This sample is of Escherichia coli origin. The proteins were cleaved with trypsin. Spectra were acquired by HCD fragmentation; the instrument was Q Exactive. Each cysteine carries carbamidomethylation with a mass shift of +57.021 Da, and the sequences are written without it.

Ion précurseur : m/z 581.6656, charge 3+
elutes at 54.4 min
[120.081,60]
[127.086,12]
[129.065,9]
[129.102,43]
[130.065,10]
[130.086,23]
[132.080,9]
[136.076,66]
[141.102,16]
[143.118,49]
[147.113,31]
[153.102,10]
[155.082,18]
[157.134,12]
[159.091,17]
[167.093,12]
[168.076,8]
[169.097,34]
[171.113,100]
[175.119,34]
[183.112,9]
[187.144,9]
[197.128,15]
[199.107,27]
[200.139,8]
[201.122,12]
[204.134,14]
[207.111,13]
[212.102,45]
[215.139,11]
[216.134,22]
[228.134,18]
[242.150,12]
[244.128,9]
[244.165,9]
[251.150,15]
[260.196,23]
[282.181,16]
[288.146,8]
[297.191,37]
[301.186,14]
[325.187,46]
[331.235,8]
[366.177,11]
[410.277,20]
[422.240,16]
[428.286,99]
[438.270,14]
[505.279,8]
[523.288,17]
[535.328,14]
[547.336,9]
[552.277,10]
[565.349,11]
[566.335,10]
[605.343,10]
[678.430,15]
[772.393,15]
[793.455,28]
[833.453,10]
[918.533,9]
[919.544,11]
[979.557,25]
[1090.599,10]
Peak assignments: 147.113 -> y1 +K, 260.196 -> y2 +I, 331.235 -> y3 +A, 428.286 -> y4 +P, 565.349 -> y5 +H, 678.430 -> y6 +L, 793.455 -> y7 +D, 979.557 -> y9 +SV, 199.107 -> b2 +TP, 523.288 -> b6, 129.102 -> y1-18, 130.086 -> y1-17, 410.277 -> y4-18, 1090.599 -> y10-17, 505.279 -> b6-18, 833.453 -> b9-18, 171.113 -> a2, 212.102 -> internal PGG, 228.134 -> internal GGL, 282.181 -> internal PAI, 325.187 -> internal PGGL, 366.177 -> internal DLH, 422.240 -> internal PPGGL, 438.270 -> internal PGGLL, 535.328 -> internal PPGGLL
ID: TPPGGLLQSVDLHPAIK 99%
Chemical formula: C79H131N21O23 | Mass error: +1.3 ppm | Cleavages seen: 10 of 16 | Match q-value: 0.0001 | Taxon: Escherichia coli | Measured neutral mass: 1741.975 Da | Order taken from the database: T1-P2, P3-L6, L7-Q8, S9-V10